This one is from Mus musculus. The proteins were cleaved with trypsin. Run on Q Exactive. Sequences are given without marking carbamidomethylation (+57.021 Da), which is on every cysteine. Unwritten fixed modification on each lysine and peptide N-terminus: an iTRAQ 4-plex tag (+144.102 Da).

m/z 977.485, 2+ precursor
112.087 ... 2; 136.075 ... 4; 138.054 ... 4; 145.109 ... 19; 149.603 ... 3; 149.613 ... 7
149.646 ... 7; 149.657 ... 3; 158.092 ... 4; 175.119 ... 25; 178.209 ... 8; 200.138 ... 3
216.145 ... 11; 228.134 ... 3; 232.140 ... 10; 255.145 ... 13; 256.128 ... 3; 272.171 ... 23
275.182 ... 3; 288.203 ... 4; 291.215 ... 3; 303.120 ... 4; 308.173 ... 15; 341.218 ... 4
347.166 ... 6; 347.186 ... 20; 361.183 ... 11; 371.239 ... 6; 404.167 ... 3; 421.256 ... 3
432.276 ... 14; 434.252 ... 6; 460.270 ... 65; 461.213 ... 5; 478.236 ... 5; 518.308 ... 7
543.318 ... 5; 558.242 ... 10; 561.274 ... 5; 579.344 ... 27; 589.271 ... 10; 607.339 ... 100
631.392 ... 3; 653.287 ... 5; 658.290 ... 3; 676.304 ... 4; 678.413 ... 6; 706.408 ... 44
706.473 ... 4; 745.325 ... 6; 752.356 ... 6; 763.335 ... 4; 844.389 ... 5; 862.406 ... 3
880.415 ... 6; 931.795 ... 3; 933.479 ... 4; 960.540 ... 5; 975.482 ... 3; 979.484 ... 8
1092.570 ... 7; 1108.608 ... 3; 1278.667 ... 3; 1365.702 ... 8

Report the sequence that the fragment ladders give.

Given a precursor m/z of 977.485 and a charge of 2+, the neutral mass equals 1952.955 Da.

From a start of water plus a proton (19.018), the y ions read from the C-terminal end:
y1 175.119: +156.101 = R
y? 361.183: +186.064 = a mass that would fit W, or A + D, or E + G
y? 653.287: +292.104 = a mass that would fit E + Y
y? 752.356: +99.069 = V
y? 880.415: +128.059 = Q
y? 979.484: +99.069 = V
y? 1092.570: +113.086 = L/I
y? 1278.667: +186.097 = a mass that would fit W, or S + V
y? 1365.702: +87.035 = S
What is left from the last y ion to MH+: 588.26 = unidentified residues

b series, read from the N-terminus, starting from a proton (1.007):
b1 232.140: +231.133 = S with the terminal +144.10
b2 347.166: +115.026 = D
b3 461.213: +114.047 = N
b4 589.271: +128.058 = Q
b5 676.304: +87.033 = S
b6 763.335: +87.031 = S
b7 862.406: +99.071 = V
b8 975.482: +113.076 = L/I

That gives SDNQSSVLVQV<292.104><186.064>R; these steps do not settle the rest. L is written for L/I.

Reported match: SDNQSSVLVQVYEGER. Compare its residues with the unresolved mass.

292.104 = YE (calculated 292.106)
186.064 = GE (calculated 186.064)
Whole peptide: calculated 1952.956 Da, measured 1952.955.

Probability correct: 99%
Annotation:
112.087 imm R-NH3
136.075 imm Y
145.109 intact tag
158.092 y1-NH3
175.119 y1
232.140 b1
341.218 int(LVQ)
347.166 b2
361.183 y3
461.213 b3
561.274 a4
589.271 b4
653.287 y5
658.290 b5-H2O
676.304 b5
745.325 b6-H2O
752.356 y6
763.335 b6
844.389 b7-H2O
862.406 b7
880.415 y7
975.482 b8
979.484 y8
1092.570 y9
1278.667 y11
1365.702 y12